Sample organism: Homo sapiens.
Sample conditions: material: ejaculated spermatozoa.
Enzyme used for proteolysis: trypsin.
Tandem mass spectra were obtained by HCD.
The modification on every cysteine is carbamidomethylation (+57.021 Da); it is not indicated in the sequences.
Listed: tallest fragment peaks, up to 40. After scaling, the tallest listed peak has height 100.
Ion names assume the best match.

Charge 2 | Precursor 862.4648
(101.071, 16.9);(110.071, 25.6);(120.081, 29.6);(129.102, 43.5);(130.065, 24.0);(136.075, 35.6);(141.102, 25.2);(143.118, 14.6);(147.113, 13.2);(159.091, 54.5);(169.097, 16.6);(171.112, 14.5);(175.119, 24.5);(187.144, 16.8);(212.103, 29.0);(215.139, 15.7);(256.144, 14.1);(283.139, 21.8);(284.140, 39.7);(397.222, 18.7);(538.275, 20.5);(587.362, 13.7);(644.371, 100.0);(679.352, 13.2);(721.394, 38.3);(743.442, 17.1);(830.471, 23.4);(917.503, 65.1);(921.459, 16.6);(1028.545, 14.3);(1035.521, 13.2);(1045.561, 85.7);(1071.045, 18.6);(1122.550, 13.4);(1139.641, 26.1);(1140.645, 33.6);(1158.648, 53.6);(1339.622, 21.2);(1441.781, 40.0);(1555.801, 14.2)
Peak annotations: {"175.12": "y1", "644.37": "y6", "743.44": "y7", "830.47": "y8", "917.50": "y9", "1045.56": "y10", "1158.65": "y11", "1441.78": "y13", "721.39": "y13 2+", "169.10": "b2", "283.14": "b3", "679.35": "b6", "1028.55": "y10-NH3", "1140.65": "y11-H2O", "141.10": "a2", "143.12": "internal-GL-CO", "171.11": "internal-GL", "187.14": "internal-LT-CO", "212.10": "internal-PN", "215.14": "internal-LT", "256.14": "internal-PW-CO", "284.14": "internal-PW", "397.22": "internal-PWL", "101.07": "Imm-Q", "159.09": "Imm-W"}
Candidates:
#1 APNPWLQSSVPGLTTR - probable
Modified residues: none
Theoretical neutral mass: 1722.9053 Da
Error: +5.6 ppm
Cleavages seen: 9 of 15
Source protein: HEAT repeat-containing protein 4 (HEATR4, Q86WZ0)
Residues: 954-969
Protein's organism: Homo sapiens
Neutral mass: 1722.915 Da